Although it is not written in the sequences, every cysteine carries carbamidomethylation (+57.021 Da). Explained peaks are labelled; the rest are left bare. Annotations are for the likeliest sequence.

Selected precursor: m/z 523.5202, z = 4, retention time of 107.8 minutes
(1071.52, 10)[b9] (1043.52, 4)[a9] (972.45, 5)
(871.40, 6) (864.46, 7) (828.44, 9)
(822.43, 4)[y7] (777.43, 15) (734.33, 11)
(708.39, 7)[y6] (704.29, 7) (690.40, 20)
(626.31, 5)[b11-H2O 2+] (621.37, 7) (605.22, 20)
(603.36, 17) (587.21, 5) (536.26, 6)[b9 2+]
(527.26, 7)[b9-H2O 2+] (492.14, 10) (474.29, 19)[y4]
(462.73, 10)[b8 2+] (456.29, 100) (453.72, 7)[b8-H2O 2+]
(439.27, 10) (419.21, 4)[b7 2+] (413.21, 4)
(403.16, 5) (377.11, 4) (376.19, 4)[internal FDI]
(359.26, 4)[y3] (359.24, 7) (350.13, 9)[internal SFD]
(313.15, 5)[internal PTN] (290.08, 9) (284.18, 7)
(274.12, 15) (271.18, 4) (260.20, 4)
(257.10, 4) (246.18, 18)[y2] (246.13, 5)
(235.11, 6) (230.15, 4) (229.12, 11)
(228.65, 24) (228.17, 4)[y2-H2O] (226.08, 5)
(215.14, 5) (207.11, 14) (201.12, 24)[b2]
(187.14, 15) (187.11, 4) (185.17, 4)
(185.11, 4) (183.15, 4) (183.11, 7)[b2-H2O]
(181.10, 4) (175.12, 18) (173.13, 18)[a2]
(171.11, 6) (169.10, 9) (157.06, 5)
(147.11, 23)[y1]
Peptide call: VTIDDRHSFPTNSFDIVK (very strong, 99%)
Modified residues: none
Formula: C93H143N25O30
Bond coverage: 10 of 17
Protein: Translocon-associated protein subunit beta (trap-2, Q22169)
Protein's organism: Caenorhabditis elegans
Stretches of unproven order: V1-T2, I3-H7, P10-T11, S13-F14

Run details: Organisms in this study: Caenorhabditis elegans and Homo sapiens. Digest: trypsin. Instrument: Q Exactive HF; fragmentation: HCD.